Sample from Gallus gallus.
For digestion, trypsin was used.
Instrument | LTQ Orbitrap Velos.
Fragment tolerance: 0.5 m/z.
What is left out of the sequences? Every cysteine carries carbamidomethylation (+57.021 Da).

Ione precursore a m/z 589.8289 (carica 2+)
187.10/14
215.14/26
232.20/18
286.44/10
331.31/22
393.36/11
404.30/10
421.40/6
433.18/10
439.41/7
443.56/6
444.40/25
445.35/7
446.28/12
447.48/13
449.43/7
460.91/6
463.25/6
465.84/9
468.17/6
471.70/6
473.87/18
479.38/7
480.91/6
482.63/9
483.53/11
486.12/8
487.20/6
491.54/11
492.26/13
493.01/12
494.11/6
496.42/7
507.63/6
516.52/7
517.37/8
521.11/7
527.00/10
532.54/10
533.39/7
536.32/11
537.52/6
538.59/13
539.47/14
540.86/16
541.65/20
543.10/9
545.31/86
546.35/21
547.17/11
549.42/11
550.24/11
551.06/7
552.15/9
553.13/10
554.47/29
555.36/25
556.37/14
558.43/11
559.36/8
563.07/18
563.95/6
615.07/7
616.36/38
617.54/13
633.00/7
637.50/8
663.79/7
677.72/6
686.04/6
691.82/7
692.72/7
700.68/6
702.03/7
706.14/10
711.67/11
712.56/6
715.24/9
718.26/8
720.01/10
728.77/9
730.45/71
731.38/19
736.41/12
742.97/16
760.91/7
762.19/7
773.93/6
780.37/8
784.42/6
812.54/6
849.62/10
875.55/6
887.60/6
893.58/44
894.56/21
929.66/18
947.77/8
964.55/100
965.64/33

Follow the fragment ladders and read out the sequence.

With m/z 589.8289 and charge 2+, the precursor has a neutral mass of 1177.643 Da.

Take water plus a proton (19.018) as the start and read the y series from the C-terminus:
y2 232.20: +213.18 = tentatively G + R, or N + V, order unknown
y3 331.31: +99.11 = V
y4 444.40: +113.09 = L/I
y5 545.31: +100.91 = T
y6 616.36: +71.05 = A
y7 730.45: +114.09 = N
y8 893.58: +163.13 = Y
y9 964.55: +70.97 = A
End of the y ladder to MH+: 214.10 = tentatively D + V, or L/I + T, order unknown

Starting from a proton (1.007), the b series reads from the N-terminus:
b2 215.14: +214.13 = tentatively D + V, or L/I + T, order unknown
b4 449.43: +234.29 = tentatively A + Y, or F + S, or H + P, or M(+15.99) + S, order unknown

That gives [214.13]AYNATLV[213.18]; these steps do not settle the rest. Each L may be isoleucine.

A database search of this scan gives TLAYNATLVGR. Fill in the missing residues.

- TL: calculated 214.132, observed 214.13
- GR: calculated 213.123, observed 213.18
Peptide mass: 1177.646 Da (calculated).

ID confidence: confident, 99%
Explained peaks: 232.20 = y2 | 331.31 = y3 | 444.40 = y4 | 545.31 = y5 | 616.36 = y6 | 730.45 = y7 | 893.58 = y8 | 447.48 = y8^2+ | 964.55 = y9 | 539.47 = y10^2+ | 215.14 = b2 | 449.43 = b4 | 875.55 = y8-H2O | 187.10 = a2 | 421.40 = a4 | 445.35 = y4 isotope | 546.35 = y5 isotope | 617.54 = y6 isotope | 731.38 = y7 isotope | 894.56 = y8 isotope | 965.64 = y9 isotope